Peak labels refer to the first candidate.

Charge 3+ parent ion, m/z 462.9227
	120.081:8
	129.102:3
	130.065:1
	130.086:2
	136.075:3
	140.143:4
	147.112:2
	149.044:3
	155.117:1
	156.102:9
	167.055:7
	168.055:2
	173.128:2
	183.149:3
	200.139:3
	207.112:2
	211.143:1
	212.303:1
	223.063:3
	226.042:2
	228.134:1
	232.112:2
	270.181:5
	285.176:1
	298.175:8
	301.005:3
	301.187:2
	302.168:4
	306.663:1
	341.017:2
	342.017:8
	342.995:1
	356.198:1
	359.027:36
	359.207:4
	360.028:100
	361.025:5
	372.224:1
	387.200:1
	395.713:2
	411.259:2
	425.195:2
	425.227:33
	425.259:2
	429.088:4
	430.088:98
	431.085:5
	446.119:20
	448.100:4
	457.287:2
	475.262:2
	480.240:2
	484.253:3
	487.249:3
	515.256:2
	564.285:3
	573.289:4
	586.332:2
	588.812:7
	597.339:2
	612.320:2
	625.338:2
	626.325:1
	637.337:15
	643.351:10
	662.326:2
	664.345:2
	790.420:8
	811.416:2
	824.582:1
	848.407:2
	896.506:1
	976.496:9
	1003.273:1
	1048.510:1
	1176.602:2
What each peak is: y1 +K = 147.112, y3 +PG = 301.187, y4 +R = 457.287, y5 +E = 586.332, y6 +G = 643.351, y7 +F = 790.420, y7++ = 395.713, y8 +W = 976.496, y9++ +K(lac) = 588.812, y10++ +P = 637.337, y10+++ = 425.227, b2 +LP = 211.143, b3 +K(lac) = 411.259, b4 +W = 597.339, y1-H2O = 129.102, y1-NH3 = 130.086, y6-H2O = 625.338, y6-NH3 = 626.325, y7-NH3++ = 387.200, y8-NH3++ = 480.240, a2 = 183.149, imm. F = 120.081
Peptide: LPK(lac)WFGERPGK [90%]
Modifications: lactylation on K3
Calculated mass: 1385.7456 Da
Error: +0.5 ppm
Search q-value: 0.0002
Neutral mass: 1385.746 Da
Residues the ladder does not order: P9-G10

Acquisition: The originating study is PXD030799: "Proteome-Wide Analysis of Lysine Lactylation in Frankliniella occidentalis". The sample comes from Frankliniella sp. BIOUG14947-G11. Recorded for this sample: material: whole insect; extract: anti-lactyllysine immunoaffinity enrichment. Cleavage enzyme: trypsin. Instrument used: Q Exactive HF. Fragmentation used: HCD.